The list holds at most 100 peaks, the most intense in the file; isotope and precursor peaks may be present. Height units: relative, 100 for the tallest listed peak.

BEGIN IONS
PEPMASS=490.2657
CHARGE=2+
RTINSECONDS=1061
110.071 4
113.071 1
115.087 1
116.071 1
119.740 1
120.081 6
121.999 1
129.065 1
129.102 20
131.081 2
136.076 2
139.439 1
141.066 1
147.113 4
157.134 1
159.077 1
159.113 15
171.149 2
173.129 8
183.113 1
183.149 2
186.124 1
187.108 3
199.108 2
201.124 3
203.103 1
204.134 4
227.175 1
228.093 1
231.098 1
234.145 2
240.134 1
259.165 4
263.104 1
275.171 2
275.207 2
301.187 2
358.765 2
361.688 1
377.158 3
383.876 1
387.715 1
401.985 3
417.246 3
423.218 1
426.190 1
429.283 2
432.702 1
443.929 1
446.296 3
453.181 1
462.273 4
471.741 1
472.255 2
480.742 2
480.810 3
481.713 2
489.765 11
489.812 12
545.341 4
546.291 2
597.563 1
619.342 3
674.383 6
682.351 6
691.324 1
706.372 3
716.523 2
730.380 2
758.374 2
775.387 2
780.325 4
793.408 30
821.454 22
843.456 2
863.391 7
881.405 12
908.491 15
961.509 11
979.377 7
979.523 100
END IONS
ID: ASFEKAAAGK
Confidence in the match: secure
Modified residues: none
Molecular formula: C43H70N12O14
Theoretical neutral mass: 978.5134 Da
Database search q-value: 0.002
Source protein: Plectin (PLEC, Q15149)
Position in protein: 2069-2078
What each peak is: [(979.523, "precursor"), (821.454, "y8"), (129.102, "y1-H2O"), (908.491, "y9"), (674.383, "y7"), (120.081, "imm. F"), (147.113, "y1"), (204.134, "y2"), (545.341, "y6"), (187.108, "y2-NH3"), (417.246, "y5"), (131.081, "a2"), (275.171, "y3"), (141.066, "b2-H2O"), (186.124, "y2-H2O"), (159.077, "b2")]

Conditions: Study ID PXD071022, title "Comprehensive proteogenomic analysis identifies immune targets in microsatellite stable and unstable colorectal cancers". Source organism: Homo sapiens. The sample: material: primary tumor tissue (colon); clinical group: colorectal adenocarcinoma; extract: HLA class I peptides (W6/32 immunoprecipitation). No enzymatic digestion preceded the measurement of these peptides. Spectrometer: Orbitrap Ascend.